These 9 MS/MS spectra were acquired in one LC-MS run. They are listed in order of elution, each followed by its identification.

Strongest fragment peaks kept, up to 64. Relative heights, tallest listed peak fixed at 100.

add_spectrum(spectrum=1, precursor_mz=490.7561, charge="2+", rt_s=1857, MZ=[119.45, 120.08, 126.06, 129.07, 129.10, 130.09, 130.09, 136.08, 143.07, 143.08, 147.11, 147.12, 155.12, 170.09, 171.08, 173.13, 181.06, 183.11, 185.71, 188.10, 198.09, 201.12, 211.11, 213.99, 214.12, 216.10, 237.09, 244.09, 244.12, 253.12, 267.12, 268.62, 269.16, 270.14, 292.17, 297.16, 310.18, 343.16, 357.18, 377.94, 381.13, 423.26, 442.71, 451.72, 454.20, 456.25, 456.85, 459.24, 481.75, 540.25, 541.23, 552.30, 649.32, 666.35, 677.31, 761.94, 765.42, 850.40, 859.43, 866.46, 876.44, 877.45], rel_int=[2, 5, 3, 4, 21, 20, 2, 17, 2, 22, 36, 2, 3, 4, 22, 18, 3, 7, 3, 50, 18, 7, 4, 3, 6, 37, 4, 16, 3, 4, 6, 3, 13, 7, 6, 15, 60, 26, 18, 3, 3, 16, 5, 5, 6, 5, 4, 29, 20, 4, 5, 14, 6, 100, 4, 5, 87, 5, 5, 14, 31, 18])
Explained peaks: [(147.11, "y1"), (310.18, "y2"), (423.26, "y3"), (552.30, "y4"), (666.35, "y5"), (765.42, "y6"), (866.46, "y7"), (216.10, "b2"), (129.10, "y1-18"), (130.09, "y1-17"), (292.17, "y2-18"), (649.32, "y5-17"), (198.09, "b2-18"), (297.16, "b3-18"), (540.25, "b5-18"), (541.23, "b5-17"), (188.10, "a2"), (481.75, "prec-18(2+)"), (173.13, "int TV-28"), (183.11, "int TV-18"), (201.12, "int TV"), (214.12, "int VN"), (244.09, "int NE"), (343.16, "int VNE"), (357.18, "int NEI"), (456.25, "int VNEI"), (136.08, "immonium Y")]
Sequence: NTVNEIYK
How sure: 99%
Chemical formula: C43H69N11O15 | From protein: 2-iminobutanoate/2-iminopropanoate deaminase (RIDA, P52758) | Residues: 90-97 | Observed mass: 979.498 Da

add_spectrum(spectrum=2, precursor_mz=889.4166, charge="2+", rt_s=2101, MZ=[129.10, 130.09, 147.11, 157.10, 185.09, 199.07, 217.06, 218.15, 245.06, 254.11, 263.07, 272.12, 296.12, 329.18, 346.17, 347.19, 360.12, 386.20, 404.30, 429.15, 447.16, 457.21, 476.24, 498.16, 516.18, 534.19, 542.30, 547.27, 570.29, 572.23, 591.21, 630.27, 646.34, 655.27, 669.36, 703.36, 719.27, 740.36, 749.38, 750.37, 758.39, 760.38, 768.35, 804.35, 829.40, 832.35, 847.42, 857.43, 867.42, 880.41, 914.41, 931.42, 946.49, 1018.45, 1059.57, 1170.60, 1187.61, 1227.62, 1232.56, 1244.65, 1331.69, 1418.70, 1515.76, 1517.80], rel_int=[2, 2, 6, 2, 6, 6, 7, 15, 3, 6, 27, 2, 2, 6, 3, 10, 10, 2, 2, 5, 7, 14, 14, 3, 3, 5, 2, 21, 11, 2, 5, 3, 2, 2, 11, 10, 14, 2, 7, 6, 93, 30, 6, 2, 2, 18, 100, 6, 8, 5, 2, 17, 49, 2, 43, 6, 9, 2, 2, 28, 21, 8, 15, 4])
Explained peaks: [(147.11, "y1"), (218.15, "y2"), (347.19, "y3"), (476.24, "y4"), (547.27, "y5"), (646.34, "y6"), (703.36, "y7"), (760.38, "y8"), (847.42, "y9"), (946.49, "y10"), (1059.57, "y11"), (1244.65, "y13"), (1331.69, "y14"), (1418.70, "y15"), (1515.76, "y16"), (758.39, "y16(2+)"), (263.07, "b2"), (360.12, "b3"), (447.16, "b4"), (534.19, "b5"), (591.21, "b6"), (719.27, "b7"), (832.35, "b8"), (931.42, "b9"), (1018.45, "b10"), (129.10, "y1-18"), (130.09, "y1-17"), (329.18, "y3-18"), (829.40, "y9-18"), (1170.60, "y12-17"), (1227.62, "y13-17"), (749.38, "y16-18(2+)"), (199.07, "b2-64"), (245.06, "b2-18"), (296.12, "b3-64"), (429.15, "b4-18"), (516.18, "b5-18"), (655.27, "b7-64"), (768.35, "b8-64"), (867.42, "b9-64"), (804.35, "a8"), (880.41, "prec-18(2+)"), (157.10, "int GV"), (185.09, "int PS"), (254.11, "int PSS-18"), (272.12, "int PSS"), (386.20, "int SGQL"), (457.21, "int PSSGQ"), (570.29, "int PSSGQL")]
Sequence: M(ox)DPSSGQLVSGGVAEEAK
How sure: 99%
Chemical formula: C72H120N20O30S | From protein: 2-iminobutanoate/2-iminopropanoate deaminase (RIDA, P52758) | Residues: 39-56 | Observed mass: 1776.819 Da

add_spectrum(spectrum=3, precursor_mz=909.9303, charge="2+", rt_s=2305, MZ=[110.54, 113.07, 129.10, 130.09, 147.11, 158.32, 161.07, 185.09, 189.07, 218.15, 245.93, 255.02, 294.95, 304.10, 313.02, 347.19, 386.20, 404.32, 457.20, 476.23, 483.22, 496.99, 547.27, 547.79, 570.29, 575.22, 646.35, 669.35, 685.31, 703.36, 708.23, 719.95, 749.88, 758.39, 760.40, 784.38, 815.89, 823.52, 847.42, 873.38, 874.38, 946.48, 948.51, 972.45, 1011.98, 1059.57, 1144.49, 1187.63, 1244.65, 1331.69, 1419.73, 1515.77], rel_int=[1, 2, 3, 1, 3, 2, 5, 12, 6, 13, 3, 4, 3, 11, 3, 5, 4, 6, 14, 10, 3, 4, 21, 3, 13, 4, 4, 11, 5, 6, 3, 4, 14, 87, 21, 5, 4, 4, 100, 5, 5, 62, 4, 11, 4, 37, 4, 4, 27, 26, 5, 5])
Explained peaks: [(147.11, "y1"), (218.15, "y2"), (347.19, "y3"), (476.23, "y4"), (547.27, "y5"), (646.35, "y6"), (703.36, "y7"), (847.42, "y9"), (946.48, "y10"), (1059.57, "y11"), (1187.63, "y12"), (1244.65, "y13"), (1331.69, "y14"), (1515.77, "y16"), (758.39, "y16(2+)"), (815.89, "y17(2+)"), (189.07, "b2"), (304.10, "b3"), (575.22, "b6"), (873.38, "b9"), (972.45, "b10"), (129.10, "y1-18"), (130.09, "y1-17"), (749.88, "y16-17(2+)"), (161.07, "a2"), (185.09, "int PS"), (386.20, "int SGQL"), (457.20, "int PSSGQ"), (570.29, "int PSSGQL"), (874.38, "b9+i")]
Sequence: GMDPSSGQLVSGGVAEEAK
How sure: 99%
Chemical formula: C74H123N21O30S | From protein: 2-iminobutanoate/2-iminopropanoate deaminase (RIDA, P52758) | Residues: 38-56 | Observed mass: 1817.846 Da

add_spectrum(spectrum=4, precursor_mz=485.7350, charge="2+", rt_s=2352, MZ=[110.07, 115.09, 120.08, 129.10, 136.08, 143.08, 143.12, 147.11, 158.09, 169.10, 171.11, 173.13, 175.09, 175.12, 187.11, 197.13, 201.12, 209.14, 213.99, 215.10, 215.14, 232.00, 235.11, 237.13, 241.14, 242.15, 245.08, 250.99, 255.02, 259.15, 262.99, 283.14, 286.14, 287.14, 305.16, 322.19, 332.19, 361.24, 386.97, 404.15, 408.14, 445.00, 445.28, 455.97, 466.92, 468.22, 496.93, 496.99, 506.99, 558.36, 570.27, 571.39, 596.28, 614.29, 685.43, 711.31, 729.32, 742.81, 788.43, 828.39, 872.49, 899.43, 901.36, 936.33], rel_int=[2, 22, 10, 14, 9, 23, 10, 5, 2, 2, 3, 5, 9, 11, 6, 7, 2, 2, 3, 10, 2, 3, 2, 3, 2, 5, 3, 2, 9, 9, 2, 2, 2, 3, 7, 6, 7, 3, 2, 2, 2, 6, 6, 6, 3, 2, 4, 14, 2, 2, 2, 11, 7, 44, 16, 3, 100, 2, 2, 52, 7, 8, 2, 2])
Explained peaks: [(175.12, "y1"), (322.19, "y2"), (614.29, "y4"), (729.32, "y5"), (828.39, "y6"), (899.43, "y7"), (143.08, "b2"), (242.15, "b3"), (158.09, "y1-17"), (305.16, "y2-17"), (468.22, "y3-17"), (596.28, "y4-18"), (711.31, "y5-18"), (115.09, "a2"), (143.12, "int AV-28"), (171.11, "int AV"), (187.11, "int VD-28"), (215.10, "int VD"), (245.08, "int DE"), (286.14, "int AVD"), (408.14, "int DEY"), (120.08, "immonium F"), (136.08, "immonium Y")]
Sequence: AAVDEYFR
How sure: 99%
Chemical formula: C44H63N11O14 | From protein: Histone-arginine methyltransferase CARM1 (CARM1, Q86X55) | Residues: 329-336 | Observed mass: 969.455 Da

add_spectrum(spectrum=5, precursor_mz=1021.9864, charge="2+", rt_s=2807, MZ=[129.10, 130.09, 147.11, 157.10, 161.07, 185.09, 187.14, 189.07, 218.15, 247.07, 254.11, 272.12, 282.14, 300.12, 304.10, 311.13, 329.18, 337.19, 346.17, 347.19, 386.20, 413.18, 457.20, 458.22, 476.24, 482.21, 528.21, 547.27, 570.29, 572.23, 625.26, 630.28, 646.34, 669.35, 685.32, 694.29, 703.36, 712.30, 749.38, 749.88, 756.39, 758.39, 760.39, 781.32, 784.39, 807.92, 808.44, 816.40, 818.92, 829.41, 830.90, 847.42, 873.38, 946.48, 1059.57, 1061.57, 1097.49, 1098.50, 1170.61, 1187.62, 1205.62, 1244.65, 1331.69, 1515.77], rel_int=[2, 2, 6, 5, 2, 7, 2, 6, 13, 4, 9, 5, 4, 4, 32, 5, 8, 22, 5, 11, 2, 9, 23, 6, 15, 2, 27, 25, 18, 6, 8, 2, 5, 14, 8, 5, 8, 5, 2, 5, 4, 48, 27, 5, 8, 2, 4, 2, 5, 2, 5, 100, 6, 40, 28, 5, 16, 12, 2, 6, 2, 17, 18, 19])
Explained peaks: [(147.11, "y1"), (218.15, "y2"), (347.19, "y3"), (476.24, "y4"), (547.27, "y5"), (646.34, "y6"), (703.36, "y7"), (760.39, "y8"), (847.42, "y9"), (946.48, "y10"), (1059.57, "y11"), (1187.62, "y12"), (1244.65, "y13"), (1331.69, "y14"), (1515.77, "y16"), (758.39, "y16(2+)"), (282.14, "b3"), (413.18, "b4"), (528.21, "b5"), (625.26, "b6"), (712.30, "b7"), (1097.49, "b11"), (129.10, "y1-18"), (130.09, "y1-17"), (329.18, "y3-18"), (829.41, "y9-18"), (1170.61, "y12-17"), (749.38, "y16-18(2+)"), (749.88, "y16-17(2+)"), (694.29, "b7-18"), (781.32, "b8-18"), (157.10, "int GV"), (161.07, "int GM-28"), (185.09, "int PS"), (189.07, "int GM"), (247.07, "int MD"), (254.11, "int PSS-18"), (272.12, "int PSS"), (300.12, "int DPS"), (304.10, "int GMD"), (386.20, "int SGQL"), (457.20, "int PSSGQ"), (570.29, "int PSSGQL")]
Sequence: (pyro)-QIGMDPSSGQLVSGGVAEEAK
How sure: 99%
Chemical formula: C85H139N23O33S | From protein: 2-iminobutanoate/2-iminopropanoate deaminase (RIDA, P52758) | Residues: 36-56 | Observed mass: 2041.958 Da

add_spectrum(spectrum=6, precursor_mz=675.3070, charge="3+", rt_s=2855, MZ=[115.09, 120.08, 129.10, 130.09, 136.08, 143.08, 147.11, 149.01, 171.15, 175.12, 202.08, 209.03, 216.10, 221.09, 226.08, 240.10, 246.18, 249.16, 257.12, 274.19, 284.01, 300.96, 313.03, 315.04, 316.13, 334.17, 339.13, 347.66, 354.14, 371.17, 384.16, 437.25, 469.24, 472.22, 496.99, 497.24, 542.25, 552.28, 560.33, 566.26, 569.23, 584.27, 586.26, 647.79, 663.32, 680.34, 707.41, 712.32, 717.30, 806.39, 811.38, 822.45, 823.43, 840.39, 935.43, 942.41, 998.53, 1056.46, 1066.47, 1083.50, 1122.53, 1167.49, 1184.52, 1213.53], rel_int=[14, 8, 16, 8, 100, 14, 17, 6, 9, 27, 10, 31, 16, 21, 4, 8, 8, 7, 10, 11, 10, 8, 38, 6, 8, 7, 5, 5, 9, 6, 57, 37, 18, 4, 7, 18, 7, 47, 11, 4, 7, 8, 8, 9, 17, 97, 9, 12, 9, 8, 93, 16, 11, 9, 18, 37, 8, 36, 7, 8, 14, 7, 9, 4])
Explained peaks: [(175.12, "y1"), (274.19, "y2"), (437.25, "y3"), (552.28, "y4"), (680.34, "y5"), (811.38, "y6"), (942.41, "y7"), (1056.46, "y8"), (1184.52, "y9"), (221.09, "b2"), (384.16, "b3"), (497.24, "b4"), (584.27, "b5"), (840.39, "b7"), (1213.53, "b10"), (663.32, "y5-17"), (1167.49, "y9-17"), (647.79, "y10-18(2+)"), (566.26, "b5-18"), (469.24, "a4"), (216.10, "int SQ"), (257.12, "int QQ"), (334.17, "int GYL"), (371.17, "int QQN"), (472.22, "int SQQQ"), (136.08, "immonium Y")]
Sequence: YGYLSQQQNMMQDYVR
How sure: 99%
Chemical formula: C87H130N24O28S2 | From protein: Histone-arginine methyltransferase CARM1 (CARM1, Q86X55) | Residues: 153-168 | Observed mass: 2022.899 Da

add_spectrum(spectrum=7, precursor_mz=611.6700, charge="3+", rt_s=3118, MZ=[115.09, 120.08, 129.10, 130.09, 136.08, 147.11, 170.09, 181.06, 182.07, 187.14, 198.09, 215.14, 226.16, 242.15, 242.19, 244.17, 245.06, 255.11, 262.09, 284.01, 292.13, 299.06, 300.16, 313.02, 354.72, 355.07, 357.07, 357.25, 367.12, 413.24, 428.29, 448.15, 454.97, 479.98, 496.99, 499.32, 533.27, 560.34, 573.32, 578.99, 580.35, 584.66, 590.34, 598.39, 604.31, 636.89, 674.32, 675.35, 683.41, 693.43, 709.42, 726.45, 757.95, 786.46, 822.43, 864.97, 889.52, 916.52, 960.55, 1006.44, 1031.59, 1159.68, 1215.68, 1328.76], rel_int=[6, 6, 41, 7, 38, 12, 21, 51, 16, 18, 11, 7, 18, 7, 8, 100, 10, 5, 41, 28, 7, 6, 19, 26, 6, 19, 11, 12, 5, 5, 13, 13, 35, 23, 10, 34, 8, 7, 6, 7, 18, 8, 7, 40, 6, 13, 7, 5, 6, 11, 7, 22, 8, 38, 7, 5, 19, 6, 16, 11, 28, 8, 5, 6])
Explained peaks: [(147.11, "y1"), (244.17, "y2"), (357.25, "y3"), (428.29, "y4"), (499.32, "y5"), (598.39, "y6"), (726.45, "y7"), (889.52, "y8"), (960.55, "y9"), (1031.59, "y10"), (129.10, "y1-18"), (130.09, "y1-17"), (226.16, "y2-18"), (709.42, "y7-17"), (242.15, "int VAA"), (120.08, "immonium F"), (136.08, "immonium Y")]
Sequence: KSN(deam)FPARAAYQVAALPK
How sure: 95%
Chemical formula: C84H133N23O23 | From protein: 2-iminobutanoate/2-iminopropanoate deaminase (RIDA, P52758) | Residues: 101-117 | Observed mass: 1831.988 Da

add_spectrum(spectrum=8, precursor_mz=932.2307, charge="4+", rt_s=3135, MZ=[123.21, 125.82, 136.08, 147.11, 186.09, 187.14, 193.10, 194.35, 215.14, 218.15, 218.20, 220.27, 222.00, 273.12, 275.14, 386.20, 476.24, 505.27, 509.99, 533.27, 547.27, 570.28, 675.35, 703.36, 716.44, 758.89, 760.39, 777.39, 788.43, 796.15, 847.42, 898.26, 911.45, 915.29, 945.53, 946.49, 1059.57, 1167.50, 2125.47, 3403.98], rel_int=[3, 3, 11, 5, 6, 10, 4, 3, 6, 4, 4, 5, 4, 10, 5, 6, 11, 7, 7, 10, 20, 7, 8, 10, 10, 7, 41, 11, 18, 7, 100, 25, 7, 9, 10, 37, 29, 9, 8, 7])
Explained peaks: [(147.11, "y1"), (218.15, "y2"), (476.24, "y4"), (547.27, "y5"), (703.36, "y7"), (760.39, "y8"), (847.42, "y9"), (946.49, "y10"), (1059.57, "y11"), (945.53, "b17-18(2+)"), (186.09, "int GQ"), (187.14, "int TI-28"), (215.14, "int TI"), (273.12, "int SGQ"), (386.20, "int SQAV"), (136.08, "immonium Y")]
Sequence: YSQAVLVDRTIYISGQIGMDPSSGQLVSGGVAEEAK
How sure: 90%
Chemical formula: C161H261N43O56S | From protein: 2-iminobutanoate/2-iminopropanoate deaminase (RIDA, P52758) | Residues: 21-56 | Observed mass: 3724.894 Da

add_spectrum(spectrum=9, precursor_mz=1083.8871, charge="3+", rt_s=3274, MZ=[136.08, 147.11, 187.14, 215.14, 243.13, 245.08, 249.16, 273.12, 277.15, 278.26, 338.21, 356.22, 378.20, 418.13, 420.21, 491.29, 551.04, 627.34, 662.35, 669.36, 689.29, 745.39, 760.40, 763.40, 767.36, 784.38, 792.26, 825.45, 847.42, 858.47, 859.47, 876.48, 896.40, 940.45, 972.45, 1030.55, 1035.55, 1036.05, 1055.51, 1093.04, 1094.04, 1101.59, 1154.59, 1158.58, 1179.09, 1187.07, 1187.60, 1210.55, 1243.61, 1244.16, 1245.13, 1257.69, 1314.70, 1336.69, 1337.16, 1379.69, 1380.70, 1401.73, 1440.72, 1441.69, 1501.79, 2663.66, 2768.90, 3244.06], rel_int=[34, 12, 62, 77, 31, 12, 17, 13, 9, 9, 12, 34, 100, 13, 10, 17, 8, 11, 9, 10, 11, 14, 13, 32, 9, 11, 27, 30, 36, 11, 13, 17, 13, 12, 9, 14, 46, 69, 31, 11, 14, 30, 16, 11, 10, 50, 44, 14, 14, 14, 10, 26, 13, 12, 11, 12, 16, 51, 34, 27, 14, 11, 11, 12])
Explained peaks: [(1030.55, "y9"), (1101.59, "y10"), (1257.69, "y12"), (1314.70, "y13"), (1401.73, "y14"), (1035.55, "y21(2+)"), (1158.58, "y23(2+)"), (1379.69, "y28(2+)"), (215.14, "b2"), (378.20, "b3"), (491.29, "b4"), (763.40, "b7"), (876.48, "b8"), (745.39, "b7-18"), (858.47, "b8-18"), (187.14, "a2"), (249.16, "int IY-28"), (273.12, "int SGQ"), (277.15, "int IY"), (136.08, "immonium Y"), (859.47, "b8-18+i"), (1036.05, "y21(2+)+i")]
Sequence: TIYISGQIGMDPSSGQLVSGGVAEEAKQALKN isolated at M+1
How sure: 90%
Chemical formula: C139H230N38O49S | From protein: 2-iminobutanoate/2-iminopropanoate deaminase (RIDA, P52758) | Residues: 30-61 | Observed mass: 3248.639 Da (M+1 peak)

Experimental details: In terms of species, the sample is from Homo sapiens. Fragmentation by HCD.